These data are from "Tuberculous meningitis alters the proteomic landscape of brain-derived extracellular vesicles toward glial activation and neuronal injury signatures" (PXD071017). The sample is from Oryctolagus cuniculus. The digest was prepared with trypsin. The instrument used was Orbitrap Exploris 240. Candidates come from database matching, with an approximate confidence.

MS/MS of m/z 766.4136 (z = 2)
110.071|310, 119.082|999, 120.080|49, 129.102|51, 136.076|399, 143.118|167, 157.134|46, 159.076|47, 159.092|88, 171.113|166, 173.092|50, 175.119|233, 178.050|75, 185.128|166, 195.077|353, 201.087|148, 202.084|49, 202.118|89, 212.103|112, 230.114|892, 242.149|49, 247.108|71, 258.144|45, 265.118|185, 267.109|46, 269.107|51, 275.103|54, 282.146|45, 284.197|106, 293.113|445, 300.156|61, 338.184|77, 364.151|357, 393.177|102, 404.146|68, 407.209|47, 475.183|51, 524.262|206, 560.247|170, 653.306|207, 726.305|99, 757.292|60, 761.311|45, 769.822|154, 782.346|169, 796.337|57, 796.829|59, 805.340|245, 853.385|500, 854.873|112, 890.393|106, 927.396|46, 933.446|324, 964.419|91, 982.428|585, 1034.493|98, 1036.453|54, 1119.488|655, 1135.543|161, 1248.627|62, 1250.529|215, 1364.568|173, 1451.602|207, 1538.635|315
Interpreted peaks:
| m/z | ion |
|---|---|
| 157.134 | a2 |
| 175.119 | y1 |
| 185.128 | b2 |
| 284.197 | b3 |
| 407.209 | y3 |
| 933.446 | y8 |
| 1034.493 | y9 |
| 1135.543 | y10 |
| 1248.627 | y11 |
Likeliest peptide: LAVLTTPQVSDTMR
Estimated confidence: probable
Next best: none
Mods: none; Chemical formula: C65H114N18O22S; Calculated monoisotopic mass: 1530.8076 Da; Matched intensity: 11%; Bonds covered: 7 of 13; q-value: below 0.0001; From protein: Glycogenin-1 (GYG1, P13280)